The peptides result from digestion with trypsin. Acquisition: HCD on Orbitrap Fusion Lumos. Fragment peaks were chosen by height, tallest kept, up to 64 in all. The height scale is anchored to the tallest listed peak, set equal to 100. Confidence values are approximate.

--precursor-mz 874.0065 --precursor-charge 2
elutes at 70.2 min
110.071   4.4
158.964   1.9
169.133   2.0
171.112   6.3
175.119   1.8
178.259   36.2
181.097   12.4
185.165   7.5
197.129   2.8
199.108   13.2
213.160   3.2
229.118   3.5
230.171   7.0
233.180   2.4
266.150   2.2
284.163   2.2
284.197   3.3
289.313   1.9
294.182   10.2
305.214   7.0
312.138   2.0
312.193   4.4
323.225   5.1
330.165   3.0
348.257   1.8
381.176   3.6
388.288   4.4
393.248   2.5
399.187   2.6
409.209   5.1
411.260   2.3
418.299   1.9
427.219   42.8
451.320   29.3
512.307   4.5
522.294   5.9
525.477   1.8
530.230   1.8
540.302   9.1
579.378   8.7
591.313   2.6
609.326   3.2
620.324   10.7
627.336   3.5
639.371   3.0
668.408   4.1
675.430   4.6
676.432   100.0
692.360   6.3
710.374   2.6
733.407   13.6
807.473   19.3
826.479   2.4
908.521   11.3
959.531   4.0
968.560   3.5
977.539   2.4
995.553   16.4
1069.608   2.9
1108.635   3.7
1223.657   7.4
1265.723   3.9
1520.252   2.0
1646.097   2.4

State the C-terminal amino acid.
It is lysine (K).

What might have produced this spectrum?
{"VLPTIDLSTMPQK(+304.21)": 0.99}

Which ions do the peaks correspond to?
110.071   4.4 n/a
158.964   1.9 n/a
169.133   2.0 n/a
171.112   6.3 PT-CO internal
175.119   1.8 n/a
178.259   36.2 n/a
181.097   12.4 PT-H2O internal
185.165   7.5 a2
197.129   2.8 n/a
199.108   13.2 PT internal
213.160   3.2 b2
229.118   3.5 ID internal
230.171   7.0 n/a
233.180   2.4 n/a
266.150   2.2 n/a
284.163   2.2 n/a
284.197   3.3 n/a
289.313   1.9 n/a
294.182   10.2 LPT-H2O internal
305.214   7.0 intact tag
312.138   2.0 n/a
312.193   4.4 LPT internal
323.225   5.1 n/a
330.165   3.0 TID internal
348.257   1.8 n/a
381.176   3.6 n/a
388.288   4.4 n/a
393.248   2.5 b4-H2O
399.187   2.6 n/a
409.209   5.1 n/a
411.260   2.3 b4
418.299   1.9 n/a
427.219   42.8 PTID internal
451.320   29.3 y1
512.307   4.5 n/a
522.294   5.9 n/a
525.477   1.8 n/a
530.230   1.8 n/a
540.302   9.1 PTIDL internal
579.378   8.7 y2
591.313   2.6 n/a
609.326   3.2 n/a
620.324   10.7 n/a
627.336   3.5 PTIDLS internal
639.371   3.0 b6
668.408   4.1 n/a
675.430   4.6 n/a
676.432   100.0 y3
692.360   6.3 n/a
710.374   2.6 n/a
733.407   13.6 n/a
807.473   19.3 y4
826.479   2.4 n/a
908.521   11.3 y5
959.531   4.0 n/a
968.560   3.5 n/a
977.539   2.4 y6-H2O
995.553   16.4 y6
1069.608   2.9 n/a
1108.635   3.7 y7
1223.657   7.4 y8
1265.723   3.9 n/a
1520.252   2.0 n/a
1646.097   2.4 n/a

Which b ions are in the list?
b2, b4 and b6.

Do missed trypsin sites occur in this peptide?
None.